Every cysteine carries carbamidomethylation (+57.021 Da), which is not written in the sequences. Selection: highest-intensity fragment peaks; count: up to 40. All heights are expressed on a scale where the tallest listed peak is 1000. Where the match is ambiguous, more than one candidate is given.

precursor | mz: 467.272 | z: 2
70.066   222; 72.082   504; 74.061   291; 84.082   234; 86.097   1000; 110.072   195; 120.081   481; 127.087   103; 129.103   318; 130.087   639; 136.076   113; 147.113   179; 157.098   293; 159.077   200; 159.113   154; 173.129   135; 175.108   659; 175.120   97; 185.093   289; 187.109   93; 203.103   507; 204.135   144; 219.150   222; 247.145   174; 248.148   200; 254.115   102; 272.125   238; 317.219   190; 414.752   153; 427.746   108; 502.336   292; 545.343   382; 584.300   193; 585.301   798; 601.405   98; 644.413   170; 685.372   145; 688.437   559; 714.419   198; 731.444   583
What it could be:
#1 TTSVGK[Carbamyl]LGK, high
Elemental formula: C39H72N12O14
Share of listed intensity explained: 59%
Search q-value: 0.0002
Taxon: Enterobacter cloacae
Measured neutral mass: 932.529 Da
Ion assignments: imm(V) = 72.082; a1 = 74.061; imm(K-17) = 84.082; imm(L/I) = 86.097; y1-18 = 129.103; y1-17 = 130.087; y1 = 147.113; int(VG) = 157.098; a2 = 175.108; b2-18 = 185.093; y2-17 = 187.109; b2 = 203.103; y2 = 204.135; b3-18 = 272.125; y3 = 317.219; y5 = 545.343; y6 = 644.413; y7-17 = 714.419; y7 = 731.444

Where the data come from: The sample was obtained from Enterobacter cloacae. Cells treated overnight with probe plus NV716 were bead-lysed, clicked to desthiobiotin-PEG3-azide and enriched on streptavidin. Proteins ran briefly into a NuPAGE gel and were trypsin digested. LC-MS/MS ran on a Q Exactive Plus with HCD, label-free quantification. Experimental condition: strain: ATCC 23355; material: cell lysate; extract: streptavidin enrichment of click-labelled proteins. Digest: trypsin. Measured on Q Exactive Plus. These are deconvoluted peaks, so an ion of higher charge, the precursor included, can appear at its 1+ m/z.